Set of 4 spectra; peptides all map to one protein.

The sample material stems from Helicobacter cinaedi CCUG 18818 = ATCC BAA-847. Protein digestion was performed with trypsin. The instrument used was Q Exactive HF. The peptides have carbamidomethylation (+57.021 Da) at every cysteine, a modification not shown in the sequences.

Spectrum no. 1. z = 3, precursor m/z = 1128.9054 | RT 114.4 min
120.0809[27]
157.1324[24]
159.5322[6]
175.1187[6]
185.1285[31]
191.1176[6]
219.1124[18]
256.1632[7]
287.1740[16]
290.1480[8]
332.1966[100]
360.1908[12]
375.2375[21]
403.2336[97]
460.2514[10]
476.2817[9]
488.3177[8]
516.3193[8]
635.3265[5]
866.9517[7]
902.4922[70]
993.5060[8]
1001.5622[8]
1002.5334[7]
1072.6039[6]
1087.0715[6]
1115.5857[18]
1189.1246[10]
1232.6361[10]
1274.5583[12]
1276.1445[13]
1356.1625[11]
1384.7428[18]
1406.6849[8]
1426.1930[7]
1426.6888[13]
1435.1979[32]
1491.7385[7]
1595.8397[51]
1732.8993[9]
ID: AIFAIGTCSSFGGIQAAHPNPTNAVPLSEITSR - 0.99
Peak identities: 175.12 (y1), 476.28 (y4), 902.49 (y8), 1001.56 (y9), 1072.60 (y10), 1384.74 (y13), 1595.84 (y15), 1732.90 (y16), 866.95 (y16 2+), 1087.07 (y21 2+), 1115.59 (y22 2+), 1189.12 (y23 2+), 1232.64 (y24 2+), 1276.14 (y25 2+), 1356.16 (y26 2+), 1406.68 (y27 2+), 1435.20 (y28 2+), 1491.74 (y29 2+), 185.13 (b2), 332.20 (b3), 403.23 (b4), 516.32 (b5), 993.51 (y19-NH3 2+), 1426.19 (y28-H2O 2+), 1426.69 (y28-NH3 2+), 157.13 (a2), 375.24 (a4), 191.12 (int(FA-CO)), 219.11 (int(FA)), 120.08 (imm. F)

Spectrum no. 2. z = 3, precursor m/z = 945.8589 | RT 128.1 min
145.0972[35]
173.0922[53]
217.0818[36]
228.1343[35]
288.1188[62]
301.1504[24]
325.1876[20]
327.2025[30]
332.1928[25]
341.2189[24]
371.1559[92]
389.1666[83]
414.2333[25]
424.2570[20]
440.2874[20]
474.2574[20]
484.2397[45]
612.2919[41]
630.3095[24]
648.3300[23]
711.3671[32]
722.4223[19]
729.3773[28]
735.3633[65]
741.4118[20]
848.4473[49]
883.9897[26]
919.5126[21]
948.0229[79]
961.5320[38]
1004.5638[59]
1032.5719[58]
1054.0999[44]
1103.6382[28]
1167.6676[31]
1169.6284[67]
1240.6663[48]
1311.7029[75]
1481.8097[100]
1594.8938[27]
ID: TADTIGAVVLGATAIGIAAHAIISSTQNAK - 0.99
Peak identities: 332.19 (y3), 648.33 (y6), 735.36 (y7), 848.45 (y8), 961.53 (y9), 1032.57 (y10), 1169.63 (y11), 1240.67 (y12), 1311.70 (y13), 1481.81 (y15), 741.41 (y15 2+), 1594.89 (y16), 883.99 (y18 2+), 919.51 (y19 2+), 948.02 (y20 2+), 1004.56 (y21 2+), 1054.10 (y22 2+), 1103.64 (y23 2+), 1167.67 (y25 2+), 173.09 (b2), 288.12 (b3), 389.17 (b4), 630.31 (b7), 729.38 (b8), 371.16 (b4-H2O), 484.24 (b5-H2O), 711.37 (b8-H2O), 145.10 (a2), 217.08 (int(DT)), 228.13 (int(GAV)), 301.15 (int(GATA)), 327.20 (int(GAVV)), 341.22 (int(IGAV))

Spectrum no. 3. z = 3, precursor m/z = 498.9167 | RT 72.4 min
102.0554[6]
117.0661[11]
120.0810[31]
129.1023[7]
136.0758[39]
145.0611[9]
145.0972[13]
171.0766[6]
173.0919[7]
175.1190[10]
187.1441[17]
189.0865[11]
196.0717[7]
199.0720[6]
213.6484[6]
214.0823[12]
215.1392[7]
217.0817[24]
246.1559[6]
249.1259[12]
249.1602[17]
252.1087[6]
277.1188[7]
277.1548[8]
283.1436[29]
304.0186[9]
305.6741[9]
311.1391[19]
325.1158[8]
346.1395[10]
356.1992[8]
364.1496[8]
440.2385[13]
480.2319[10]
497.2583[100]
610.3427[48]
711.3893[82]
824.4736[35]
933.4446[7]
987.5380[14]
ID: GSSEFYLTIGGHAR - 0.99
Peak identities: 175.12 (y1), 246.16 (y2), 440.24 (y4), 497.26 (y5), 610.34 (y6), 305.67 (y6 2+), 711.39 (y7), 356.20 (y7 2+), 824.47 (y8), 987.54 (y9), 145.06 (b2), 480.23 (y5-NH3), 214.08 (b3-H2O), 117.07 (a2), 187.14 (int(LT-CO)), 189.09 (int(SE-CO)), 199.07 (int(SE-H2O)), 215.14 (int(LT)), 217.08 (int(SE)), 249.13 (int(EF-CO)), 249.16 (int(YL-CO)), 252.11 (int(GGH)), 277.12 (int(EF)), 277.15 (int(YL)), 283.14 (int(FY-CO)), 311.14 (int(FY)), 346.14 (int(SEF-H2O)), 364.15 (int(SEF)), 102.06 (imm. E), 120.08 (imm. F), 136.08 (imm. Y)

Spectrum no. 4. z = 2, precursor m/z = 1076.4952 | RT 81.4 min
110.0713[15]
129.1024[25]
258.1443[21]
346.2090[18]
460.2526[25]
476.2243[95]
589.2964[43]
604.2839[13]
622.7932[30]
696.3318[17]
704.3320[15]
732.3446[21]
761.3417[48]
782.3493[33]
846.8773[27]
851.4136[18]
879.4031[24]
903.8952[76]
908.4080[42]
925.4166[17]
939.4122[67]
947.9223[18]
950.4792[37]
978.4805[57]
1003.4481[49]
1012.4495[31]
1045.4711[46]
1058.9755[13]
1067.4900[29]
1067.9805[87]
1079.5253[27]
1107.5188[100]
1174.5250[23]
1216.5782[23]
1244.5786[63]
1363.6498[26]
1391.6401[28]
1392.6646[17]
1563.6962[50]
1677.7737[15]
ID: GRFDAGQFVEHFGDENAQK - 0.99
Peak identities: 346.21 (y3), 460.25 (y4), 589.30 (y5), 704.33 (y6), 761.34 (y7), 908.41 (y8), 1045.47 (y9), 1174.53 (y10), 476.22 (b4), 604.28 (b6), 732.34 (b7), 879.40 (b8), 978.48 (b9), 1107.52 (b10), 1244.58 (b11), 622.79 (b11 2+), 1391.64 (b12), 696.33 (b12 2+), 1563.70 (b14), 782.35 (b14 2+), 846.88 (b15 2+), 903.90 (b16 2+), 939.41 (b17 2+), 1003.45 (b18 2+), 129.10 (y1-H2O), 258.14 (y2-NH3), 851.41 (a8), 950.48 (a9), 1079.53 (a10), 1216.58 (a11), 1363.65 (a12), 1067.49 (p-H2O 2+), 1067.98 (p-NH3 2+), 110.07 (imm. H)

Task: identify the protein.
Hydrogenase-2 small chain (hyaA, A0AAI8QGS2).

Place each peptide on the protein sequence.
GSSEFYLTIGGHAR (153-166), AIFAIGTCSSFGGIQAAHPNPTNAVPLSEITSR (181-213), GRFDAGQFVEHFGDENAQK (266-284), TADTIGAVVLGATAIGIAAHAIISSTQNAK (357-386).

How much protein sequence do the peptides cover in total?
They cover 96 of 386 residues (25%).